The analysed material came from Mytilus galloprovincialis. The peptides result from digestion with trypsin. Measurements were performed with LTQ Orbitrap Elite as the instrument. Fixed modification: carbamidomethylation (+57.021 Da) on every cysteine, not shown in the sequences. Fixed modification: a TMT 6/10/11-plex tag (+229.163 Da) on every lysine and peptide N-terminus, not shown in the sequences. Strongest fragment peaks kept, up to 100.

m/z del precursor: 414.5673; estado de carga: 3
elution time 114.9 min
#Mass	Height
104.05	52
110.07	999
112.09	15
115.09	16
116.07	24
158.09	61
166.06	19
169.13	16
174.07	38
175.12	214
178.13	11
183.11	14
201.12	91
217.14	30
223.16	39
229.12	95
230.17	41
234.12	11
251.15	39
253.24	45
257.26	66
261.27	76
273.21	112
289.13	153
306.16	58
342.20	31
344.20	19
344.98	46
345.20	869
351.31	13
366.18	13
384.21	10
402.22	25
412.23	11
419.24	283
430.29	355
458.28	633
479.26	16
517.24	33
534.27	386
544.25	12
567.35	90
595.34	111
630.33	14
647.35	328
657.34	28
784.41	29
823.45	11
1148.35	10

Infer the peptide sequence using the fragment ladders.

The precursor's neutral mass is 1240.680 Da, given m/z 414.5673 and charge 3+.

y-ion ladder, read starting at the C-terminus, from H2O plus a proton (19.018):
y1 175.12: +156.10 = R
y2 306.16: +131.04 = M
y3 419.24: +113.08 = L/I
y4 534.27: +115.03 = D
y5 647.35: +113.08 = L/I
y6 784.41: +137.06 = H
What is left from the last y ion to MH+: 457.28 = a gap, perhaps D + L/I, or E + V, after taking off the terminal +229.16

b ions in order from the N-terminus, measured from a proton (1.007):
b1 345.20: +344.19 = D with the terminal +229.16
b2 458.28: +113.08 = L/I
b3 595.34: +137.06 = H
b5 823.45: +228.11 = a gap, perhaps D + L/I, or E + V, or M + P
From the end of the b ladder to the whole peptide (MH+, less water): 400.23 = unidentified residues

Peptide matched to the spectrum: DLHLDLMR, computed mass 1240.680 Da. The ladders do not distinguish L from I.

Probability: 99%
Ions assigned: y1 at 175.12, y2 at 306.16, y3 at 419.24, y4 at 534.27, y5 at 647.35, y6 at 784.41, b1 at 345.20, b2 at 458.28, b3 at 595.34, b5 at 823.45, b5^2+ at 412.23, y1-NH3 at 158.09, y2-NH3 at 289.13, y3-NH3 at 402.22, y4-NH3 at 517.24, y5-NH3 at 630.33, a2 at 430.29, a3 at 567.35, internal-LD-CO at 201.12, internal-LH-CO at 223.16, internal-LD at 229.12, internal-LH at 251.15, internal-LDL at 342.20, internal-HLD at 366.18, internal-LHLD at 479.26, immonium M at 104.05, immonium H at 110.07, immonium R-NH3 at 112.09, cleaved tag at 230.17